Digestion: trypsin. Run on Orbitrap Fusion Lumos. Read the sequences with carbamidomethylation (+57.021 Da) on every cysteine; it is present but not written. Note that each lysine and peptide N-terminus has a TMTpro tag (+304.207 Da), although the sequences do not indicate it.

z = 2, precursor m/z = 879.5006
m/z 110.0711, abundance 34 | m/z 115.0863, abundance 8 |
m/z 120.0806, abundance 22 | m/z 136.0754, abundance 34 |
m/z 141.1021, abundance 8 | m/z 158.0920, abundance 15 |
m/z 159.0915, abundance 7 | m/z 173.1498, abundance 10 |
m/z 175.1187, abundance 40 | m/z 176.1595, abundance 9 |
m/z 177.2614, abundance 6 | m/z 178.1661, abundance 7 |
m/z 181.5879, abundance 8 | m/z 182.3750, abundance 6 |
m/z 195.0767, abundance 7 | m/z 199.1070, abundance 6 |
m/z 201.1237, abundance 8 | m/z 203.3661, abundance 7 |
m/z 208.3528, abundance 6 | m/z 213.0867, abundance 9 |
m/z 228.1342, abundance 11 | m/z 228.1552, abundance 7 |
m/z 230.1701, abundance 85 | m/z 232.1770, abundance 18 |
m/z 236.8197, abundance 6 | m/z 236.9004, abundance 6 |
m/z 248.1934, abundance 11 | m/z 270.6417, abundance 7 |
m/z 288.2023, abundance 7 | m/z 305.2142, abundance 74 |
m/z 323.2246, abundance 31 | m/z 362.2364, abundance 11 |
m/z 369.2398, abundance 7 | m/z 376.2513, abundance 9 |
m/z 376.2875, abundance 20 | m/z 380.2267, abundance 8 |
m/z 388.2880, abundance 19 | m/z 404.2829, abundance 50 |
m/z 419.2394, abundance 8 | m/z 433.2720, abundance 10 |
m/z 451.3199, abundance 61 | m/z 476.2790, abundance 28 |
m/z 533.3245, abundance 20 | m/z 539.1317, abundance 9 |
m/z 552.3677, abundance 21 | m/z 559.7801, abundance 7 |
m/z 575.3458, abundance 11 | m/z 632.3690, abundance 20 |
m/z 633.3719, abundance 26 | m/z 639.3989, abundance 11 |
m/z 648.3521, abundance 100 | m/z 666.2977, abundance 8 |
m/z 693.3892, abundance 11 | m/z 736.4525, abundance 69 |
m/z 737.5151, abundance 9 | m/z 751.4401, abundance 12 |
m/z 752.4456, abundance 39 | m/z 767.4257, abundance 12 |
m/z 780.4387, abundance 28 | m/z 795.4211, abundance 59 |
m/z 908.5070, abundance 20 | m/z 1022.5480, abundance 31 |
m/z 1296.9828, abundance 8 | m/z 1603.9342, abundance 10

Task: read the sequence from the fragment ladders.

The precursor at m/z 879.5006, charge 2+, has a neutral mass of 1756.987 Da.

Start at 19.018 (water plus a proton) and follow the y series from the C-terminus:
y1 451.3199: +432.3021 = K(+304.21)
y2 552.3677: +101.0478 = T
y3 639.3989: +87.0312 = S
y4 736.4525: +97.0536 = P
Remaining mass between the last y ion and MH+: 1021.54 = unidentified residues

Reading the b ions from the N-terminus, with a proton (1.007) as the start:
b1 404.2829: +403.2756 = V with the terminal +304.21
b2 533.3245: +129.0416 = E
b3 648.3521: +115.0276 = D
b4 795.4211: +147.0690 = F
b5 908.5070: +113.0859 = L/I
b6 1022.5480: +114.0410 = N

We match the spectrum to VEDFLNPSTK, calculated mass 1756.986 Da. Caveat: nothing in these steps tells L from I.

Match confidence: very high
Interpreted peaks:
| m/z | ion |
|---|---|
| 648.3521 | b3 |
| 305.2142 | intact tag |
| 736.4525 | y4 |
| 451.3199 | y1 |
| 795.4211 | b4 |
| 404.2829 | b1 |
| 1022.5480 | b6 |
| 120.0806 | imm(F) |
| 552.3677 | y2 |
| 376.2875 | a1 |
| 533.3245 | b2 |
| 908.5070 | b5 |
| 767.4257 | a4 |
| 639.3989 | y3 |